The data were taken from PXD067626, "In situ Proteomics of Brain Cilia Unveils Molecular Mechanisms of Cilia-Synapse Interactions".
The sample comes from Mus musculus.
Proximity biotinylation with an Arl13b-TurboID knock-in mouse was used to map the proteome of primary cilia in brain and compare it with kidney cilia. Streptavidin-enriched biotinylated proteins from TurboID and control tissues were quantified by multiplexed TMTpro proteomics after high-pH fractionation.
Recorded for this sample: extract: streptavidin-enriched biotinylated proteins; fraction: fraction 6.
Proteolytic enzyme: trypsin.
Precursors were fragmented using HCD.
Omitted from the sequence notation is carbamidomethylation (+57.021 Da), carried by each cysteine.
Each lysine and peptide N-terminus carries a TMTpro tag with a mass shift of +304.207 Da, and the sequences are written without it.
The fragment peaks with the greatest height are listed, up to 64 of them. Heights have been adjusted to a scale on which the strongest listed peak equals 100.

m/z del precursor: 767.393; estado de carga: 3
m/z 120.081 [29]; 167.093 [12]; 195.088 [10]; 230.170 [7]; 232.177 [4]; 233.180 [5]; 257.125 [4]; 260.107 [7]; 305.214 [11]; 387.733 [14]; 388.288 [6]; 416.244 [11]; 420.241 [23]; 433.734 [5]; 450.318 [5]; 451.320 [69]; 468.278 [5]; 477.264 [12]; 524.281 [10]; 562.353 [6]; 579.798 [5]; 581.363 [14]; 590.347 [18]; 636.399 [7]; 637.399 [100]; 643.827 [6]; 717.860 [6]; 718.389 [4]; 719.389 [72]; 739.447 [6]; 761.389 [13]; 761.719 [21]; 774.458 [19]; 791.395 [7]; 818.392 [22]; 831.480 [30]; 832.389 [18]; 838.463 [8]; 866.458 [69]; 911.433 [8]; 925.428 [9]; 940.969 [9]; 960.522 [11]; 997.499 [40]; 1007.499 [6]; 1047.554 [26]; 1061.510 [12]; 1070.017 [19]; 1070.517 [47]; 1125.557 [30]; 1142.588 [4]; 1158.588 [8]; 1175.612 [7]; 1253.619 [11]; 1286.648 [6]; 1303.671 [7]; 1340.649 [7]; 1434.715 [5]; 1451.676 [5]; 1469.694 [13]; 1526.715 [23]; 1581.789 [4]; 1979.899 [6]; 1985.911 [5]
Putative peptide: DGLEFMQQSEGHWK
ID confidence: near certain
Next best: none
Mods: only the fixed ones
Chemical formula: C90[13C]14H156N22[15N]4O30S
Matched intensity: 81%
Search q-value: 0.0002
Source protein: Tetratricopeptide repeat protein 38 (Ttc38, A3KMP2)
Measured neutral mass: 2299.157 Da
Fragment annotation:
* 120.081 = imm. F
* 167.093 = internal-GH-28
* 195.088 = internal-GH
* 257.125 = internal-QQ
* 260.107 = internal-MQ
* 305.214 = intact tag
* 387.733 = y3(2+)
* 416.244 = y4(2+)
* 420.241 = b1
* 451.320 = y1
* 477.264 = b2
* 524.281 = y6(2+)
* 562.353 = a3
* 579.798 = y7-17(2+)
* 590.347 = b3
* 637.399 = y2
* 643.827 = y8-17(2+)
* 717.860 = y9(2+)
* 719.389 = b4
* 761.389 = p-18(3+)
* 761.719 = p-17(3+)
* 774.458 = y3
* 791.395 = y10(2+)
* 831.480 = y4
* 832.389 = b12(2+)
* 838.463 = a5
* 866.458 = b5
* 925.428 = b13(2+)
* 940.969 = y13(2+)
* 960.522 = y5
* 997.499 = b6
* 1047.554 = y6
* 1125.557 = b7
* 1158.588 = y7-17
* 1175.612 = y7
* 1253.619 = b8
* 1286.648 = y8-17
* 1303.671 = y8
* 1340.649 = b9
* 1434.715 = y9
* 1451.676 = b10-18
* 1469.694 = b10
* 1526.715 = b11
* 1581.789 = y10